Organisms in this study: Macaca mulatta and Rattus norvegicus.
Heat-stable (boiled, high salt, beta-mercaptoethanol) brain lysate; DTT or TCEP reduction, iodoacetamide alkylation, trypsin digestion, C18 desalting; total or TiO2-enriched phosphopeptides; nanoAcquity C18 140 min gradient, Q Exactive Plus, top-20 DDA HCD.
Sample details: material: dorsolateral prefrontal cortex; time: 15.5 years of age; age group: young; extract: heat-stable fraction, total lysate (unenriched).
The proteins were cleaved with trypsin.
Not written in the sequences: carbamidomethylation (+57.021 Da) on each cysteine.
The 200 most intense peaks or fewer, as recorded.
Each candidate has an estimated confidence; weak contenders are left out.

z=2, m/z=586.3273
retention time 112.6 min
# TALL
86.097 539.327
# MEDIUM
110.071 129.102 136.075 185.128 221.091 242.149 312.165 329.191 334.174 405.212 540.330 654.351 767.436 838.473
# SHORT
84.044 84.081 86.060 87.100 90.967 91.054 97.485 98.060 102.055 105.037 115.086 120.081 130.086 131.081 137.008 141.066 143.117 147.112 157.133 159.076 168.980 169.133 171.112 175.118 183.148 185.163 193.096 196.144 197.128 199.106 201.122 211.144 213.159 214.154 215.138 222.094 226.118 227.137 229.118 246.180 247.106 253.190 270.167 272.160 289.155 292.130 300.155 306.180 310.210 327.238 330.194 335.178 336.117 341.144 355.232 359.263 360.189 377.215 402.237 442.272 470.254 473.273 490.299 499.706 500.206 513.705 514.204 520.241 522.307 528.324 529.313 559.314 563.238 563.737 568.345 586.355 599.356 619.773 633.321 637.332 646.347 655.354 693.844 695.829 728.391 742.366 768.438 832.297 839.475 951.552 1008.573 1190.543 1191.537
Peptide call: YGLALDPIPGR
Match confidence: 0.99
Modified residues: none
Calculated mass: 1170.6397 Da
Mass error: +0.3 ppm
Annotated peaks: 175.12 -> y1 | 329.19 -> y3 | 442.27 -> y4 | 539.33 -> y5 | 270.17 -> y5(2+) | 654.35 -> y6 | 767.44 -> y7 | 838.47 -> y8 | 951.55 -> y9 | 1008.57 -> y10 | 221.09 -> b2 | 334.17 -> b3 | 405.21 -> b4 | 633.32 -> b6 | 312.17 -> y3-17 | 637.33 -> y6-17 | 193.10 -> a2 | 306.18 -> a3 | 377.22 -> a4 | 143.12 -> int GL-28 | 157.13 -> int LA-28 | 171.11 -> int GL | 183.15 -> int PI-28 | 185.13 -> int LA | 201.12 -> int LD-28 | 211.14 -> int PI | 229.12 -> int LD | 242.15 -> int GLA | 300.16 -> int ALD | 355.23 -> int GLAL | 86.10 -> immonium L/I | 136.08 -> immonium Y | 87.10 -> immonium L/I+i | 222.09 -> b2+i | 330.19 -> y3+i | 335.18 -> b3+i | 540.33 -> y5+i | 655.35 -> y6+i | 768.44 -> y7+i | 839.48 -> y8+i